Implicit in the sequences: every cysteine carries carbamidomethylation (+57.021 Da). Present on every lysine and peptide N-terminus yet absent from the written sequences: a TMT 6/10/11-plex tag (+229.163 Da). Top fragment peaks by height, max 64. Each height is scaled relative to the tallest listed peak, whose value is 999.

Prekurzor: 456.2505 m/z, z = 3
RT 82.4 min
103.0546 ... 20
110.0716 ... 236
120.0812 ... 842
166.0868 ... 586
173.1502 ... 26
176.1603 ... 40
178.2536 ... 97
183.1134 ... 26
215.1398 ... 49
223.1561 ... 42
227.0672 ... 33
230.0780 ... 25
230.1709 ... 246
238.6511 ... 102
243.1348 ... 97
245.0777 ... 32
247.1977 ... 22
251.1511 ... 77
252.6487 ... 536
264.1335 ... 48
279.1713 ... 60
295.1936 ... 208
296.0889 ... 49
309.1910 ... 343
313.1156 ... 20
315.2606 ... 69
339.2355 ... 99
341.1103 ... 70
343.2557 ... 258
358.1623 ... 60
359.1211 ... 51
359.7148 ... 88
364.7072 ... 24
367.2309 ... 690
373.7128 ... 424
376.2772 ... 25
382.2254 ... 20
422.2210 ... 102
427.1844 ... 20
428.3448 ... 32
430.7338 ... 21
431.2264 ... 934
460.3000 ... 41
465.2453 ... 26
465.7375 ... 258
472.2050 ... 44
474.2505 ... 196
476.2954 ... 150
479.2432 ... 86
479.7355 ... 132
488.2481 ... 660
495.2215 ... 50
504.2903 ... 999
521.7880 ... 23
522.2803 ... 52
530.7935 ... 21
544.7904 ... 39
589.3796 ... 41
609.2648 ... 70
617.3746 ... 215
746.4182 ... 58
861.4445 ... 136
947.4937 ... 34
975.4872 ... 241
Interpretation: HHLEDNILF
Conf.: 99%
PTMs: only the fixed ones; Theoretical neutral mass: 1365.7244 Da; Cleavages seen: 8 of 8; Species: Desulfitobacterium hafniense; Order taken from the database: none
Interpreted peaks:
m/z 504.2903: b2+
m/z 431.2264: b5++
m/z 120.0812: F immonium
m/z 367.2309: b1+
m/z 488.2481: b6++
m/z 166.0868: y1+
m/z 252.6487: b2++
m/z 373.7128: b4++
m/z 309.1910: b3++
m/z 230.1709: whole tag
m/z 975.4872: b6+
m/z 110.0716: H immonium
m/z 617.3746: b3+
m/z 476.2954: a2+
m/z 861.4445: b5+
m/z 479.7355: b6-NH3++
m/z 422.2210: b5-H2O++
m/z 339.2355: a1+
m/z 243.1348: int LE
m/z 479.2432: b6-H2O++
m/z 251.1511: int HL
m/z 341.1103: int EDN-H2O
m/z 358.1623: int LED
m/z 279.1713: y2+
m/z 746.4182: b4+
m/z 359.1211: int EDN
m/z 495.2215: int HLED
m/z 215.1398: int LE-CO
m/z 472.2050: int LEDN
m/z 223.1561: int HL-CO
m/z 589.3796: a3+
m/z 544.7904: b7++
m/z 947.4937: a6+
m/z 227.0672: int ED-H2O
m/z 245.0777: int ED
m/z 230.0780: int DN
m/z 364.7072: b4-H2O++

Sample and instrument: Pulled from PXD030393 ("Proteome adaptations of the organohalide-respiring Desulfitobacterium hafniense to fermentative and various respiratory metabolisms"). Taxonomy: Desulfitobacterium hafniense DCB-2. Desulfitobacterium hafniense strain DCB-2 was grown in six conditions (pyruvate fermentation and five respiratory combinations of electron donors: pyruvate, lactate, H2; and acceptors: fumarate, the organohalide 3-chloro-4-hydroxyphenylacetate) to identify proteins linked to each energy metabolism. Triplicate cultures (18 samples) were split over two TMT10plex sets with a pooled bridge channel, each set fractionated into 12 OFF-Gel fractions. Sample details: strain: DCB-2; material: cells; extract: OFF-Gel peptide fraction; fraction: 04. Digest: trypsin. Mass spectrometer Orbitrap Fusion Lumos, fragmentation HCD.